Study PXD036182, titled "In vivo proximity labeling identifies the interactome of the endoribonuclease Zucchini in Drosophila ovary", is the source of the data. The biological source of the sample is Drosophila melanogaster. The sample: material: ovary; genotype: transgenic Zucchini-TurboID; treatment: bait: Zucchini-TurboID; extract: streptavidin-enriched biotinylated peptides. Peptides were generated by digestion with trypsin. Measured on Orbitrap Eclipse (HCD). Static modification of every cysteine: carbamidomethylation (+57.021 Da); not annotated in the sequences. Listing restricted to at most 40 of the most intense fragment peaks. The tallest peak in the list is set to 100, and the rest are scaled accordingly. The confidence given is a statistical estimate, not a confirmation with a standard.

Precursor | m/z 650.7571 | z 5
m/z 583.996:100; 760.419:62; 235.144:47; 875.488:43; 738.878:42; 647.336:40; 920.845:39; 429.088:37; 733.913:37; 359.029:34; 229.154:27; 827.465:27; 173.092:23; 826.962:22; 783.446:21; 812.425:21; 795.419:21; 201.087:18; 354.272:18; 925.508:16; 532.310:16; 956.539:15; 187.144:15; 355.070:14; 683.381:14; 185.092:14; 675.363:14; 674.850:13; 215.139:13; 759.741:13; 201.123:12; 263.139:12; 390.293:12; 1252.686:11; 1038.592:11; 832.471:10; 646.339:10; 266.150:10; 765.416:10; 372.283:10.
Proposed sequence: VENHWRLIGWGQIFGGKTITPVLDSQVAK [good, 90%]
Elemental formula: C150H233N41O40 | Monoisotopic mass: 3248.7459 Da | Share of listed intensity explained: 26% | Cleavages seen: 8 of 28 | Source protein: Eukaryotic translation initiation factor 2 subunit 3 (eIF2gamma, Q24208) | Protein positions: 446-474 | Species: Drosophila melanogaster | Neutral mass: 3248.749 Da | Stretches of unproven order: V1-W10, F14-T20, P21-V22, S25-K29
Interpreted peaks: 532.31 y5+, 647.34 y6+, 760.42 y7+, 956.54 y9+, 646.34 b10++, 674.85 b11++, 738.88 b12++, 795.42 b13++, 765.42 b20+++, 201.12 a2+
Looks chimeric with: AEPSVTIDVLLHVSEAAAK, charge 3, m/z 650.69; its peaks: 201.09 b2+, 675.36 y7+, 812.43 y8+, 925.51 y9+, 1038.59 y10+, 1252.69 y12+